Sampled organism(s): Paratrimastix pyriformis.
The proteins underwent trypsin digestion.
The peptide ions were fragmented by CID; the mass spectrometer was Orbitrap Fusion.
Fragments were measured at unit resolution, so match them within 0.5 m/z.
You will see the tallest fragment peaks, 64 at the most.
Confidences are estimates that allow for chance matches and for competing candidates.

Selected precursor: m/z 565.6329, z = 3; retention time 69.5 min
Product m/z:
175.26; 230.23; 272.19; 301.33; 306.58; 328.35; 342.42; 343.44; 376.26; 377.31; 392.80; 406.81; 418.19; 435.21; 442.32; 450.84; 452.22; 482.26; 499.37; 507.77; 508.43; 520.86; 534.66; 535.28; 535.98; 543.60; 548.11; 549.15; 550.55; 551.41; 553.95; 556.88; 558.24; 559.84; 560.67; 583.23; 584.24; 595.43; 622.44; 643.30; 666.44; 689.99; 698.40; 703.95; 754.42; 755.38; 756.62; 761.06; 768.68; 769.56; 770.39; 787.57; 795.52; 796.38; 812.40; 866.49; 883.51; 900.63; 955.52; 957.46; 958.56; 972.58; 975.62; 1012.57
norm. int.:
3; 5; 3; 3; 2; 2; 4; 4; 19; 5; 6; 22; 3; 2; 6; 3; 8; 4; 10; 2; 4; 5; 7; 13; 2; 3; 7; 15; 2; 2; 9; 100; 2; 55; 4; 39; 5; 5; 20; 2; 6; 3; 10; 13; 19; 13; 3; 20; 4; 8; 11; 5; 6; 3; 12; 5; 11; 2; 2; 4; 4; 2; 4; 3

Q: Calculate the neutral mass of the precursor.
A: Subtract 1.00728 from the m/z and multiply the result by 3: 1693.877 Da.

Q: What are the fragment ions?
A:
175.26,y1 +R
452.22,y3 +YN
583.23,y4 +M
698.40,y5 +D
1012.57,y8 +EAN
556.88,b8 2+
622.44,b9 2+ +M
703.95,b10 2+ +Y
761.06,b11 2+ +N
272.19,y2-NH3
435.21,y3-NH3
595.43,b3-NH3
666.44,b4-NH3
406.81,y6 2+ or b5 2+
499.37,b2 or b7 2+
812.40,y6 or b5
883.51,b6 or y7
559.84,precursor-H2O 3+
584.24,y4 isotope

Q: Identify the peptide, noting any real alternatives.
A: (tmt)-RIIAEANDMYNR
Reliability: 98%